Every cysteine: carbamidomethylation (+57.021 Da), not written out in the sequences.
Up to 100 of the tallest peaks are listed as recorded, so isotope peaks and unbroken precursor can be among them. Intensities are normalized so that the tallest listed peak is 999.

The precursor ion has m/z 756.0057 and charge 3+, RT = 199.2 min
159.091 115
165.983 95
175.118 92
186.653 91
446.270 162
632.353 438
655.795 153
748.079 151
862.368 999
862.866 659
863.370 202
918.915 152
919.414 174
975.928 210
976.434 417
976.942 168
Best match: SDINLPCGM(ox)FFAQDWASLR with a sodium ion in place of a proton (+21.982 Da); the site is not settled, 35%
Annotation: 159.091 = imm W | 175.118 = y1 | 446.270 = y4 | 632.353 = y5 | 862.368 = y14²⁺ | 862.866 = y14²⁺ 13C | 863.370 = y14²⁺ 13C2 | 918.915 = y15²⁺ | 919.414 = y15²⁺ 13C | 975.928 = y16²⁺ | 976.434 = y16²⁺ 13C | 976.942 = y16²⁺ 13C2

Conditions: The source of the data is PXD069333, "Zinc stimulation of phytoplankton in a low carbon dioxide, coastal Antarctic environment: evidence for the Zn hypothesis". Shipboard incubation experiments with natural coastal Antarctic phytoplankton communities tested whether zinc, iron and vitamin B12 limit growth. Seawater was amended with iron, zinc, B12, combinations, or the iron chelator desferrioxamine B, and the biomass was analysed by metaproteomics to detect zinc and iron stress proteins. Experimental condition: organism: marine phytoplankton community (marine metagenome); material: seawater particulate biomass on GFF filter; setting: coastal Antarctic surface ocean, shipboard incubation; treatment: unamended control. Peptides were produced with trypsin as the protease. The experiment used Orbitrap Fusion as its mass spectrometer.